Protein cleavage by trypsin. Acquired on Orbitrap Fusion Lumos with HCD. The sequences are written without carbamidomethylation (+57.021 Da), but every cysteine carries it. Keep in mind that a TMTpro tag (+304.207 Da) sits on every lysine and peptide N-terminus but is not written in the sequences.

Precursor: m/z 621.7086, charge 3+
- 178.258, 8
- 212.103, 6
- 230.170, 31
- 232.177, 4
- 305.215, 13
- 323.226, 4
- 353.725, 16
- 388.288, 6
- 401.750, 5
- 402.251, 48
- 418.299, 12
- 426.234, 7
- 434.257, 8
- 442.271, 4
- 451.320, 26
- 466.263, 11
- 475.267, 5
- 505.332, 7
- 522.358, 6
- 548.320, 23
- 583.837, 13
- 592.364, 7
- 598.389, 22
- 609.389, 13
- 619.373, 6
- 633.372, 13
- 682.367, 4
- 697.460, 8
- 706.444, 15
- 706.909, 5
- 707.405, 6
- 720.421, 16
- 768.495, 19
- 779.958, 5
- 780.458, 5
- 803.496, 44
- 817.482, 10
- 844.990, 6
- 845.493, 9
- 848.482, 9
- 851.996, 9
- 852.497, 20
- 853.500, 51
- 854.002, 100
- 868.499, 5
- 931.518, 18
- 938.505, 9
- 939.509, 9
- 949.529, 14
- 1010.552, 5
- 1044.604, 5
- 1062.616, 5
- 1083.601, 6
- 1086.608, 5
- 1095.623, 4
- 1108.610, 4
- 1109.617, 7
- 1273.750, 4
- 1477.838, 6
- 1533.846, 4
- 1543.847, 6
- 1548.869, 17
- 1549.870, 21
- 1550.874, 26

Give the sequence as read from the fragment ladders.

The neutral mass calculated from the precursor m/z 621.7086 and charge 3+ is 1862.104 Da.

y ladder from the C-terminus, baseline water + proton = 19.018:
y1 451.320: +432.302 = K(+304.21)
y2 598.389: +147.069 = F
y3 697.460: +99.071 = V
y4 768.495: +71.035 = A
Gap from the last y ion to MH+: 1094.62 = a gap, left open

From the N-terminus, the b series, with one proton (1.007) as its origin:
b1 434.257: +433.250 = E with the terminal +304.21
b(n) 1095.623: +661.366 = a gap, left open

Combined: E[gap 661.366]AVFK. These steps give only the mass of each gap.

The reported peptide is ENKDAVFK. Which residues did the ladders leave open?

661.366 = NK(+304.21)D (calculated 661.372)
Calculated mass 1862.108 Da; observed 1862.104 Da.

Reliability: very strong
Identified fragments: tag ion (305.22); b1 (434.26); y1 (451.32); b4++ (548.32); b5++ (583.84); y2 (598.39); b6++ (633.37); y3 (697.46); b7++ (706.91); b7++ 13C (707.41); y4 (768.50); b4 (1095.62)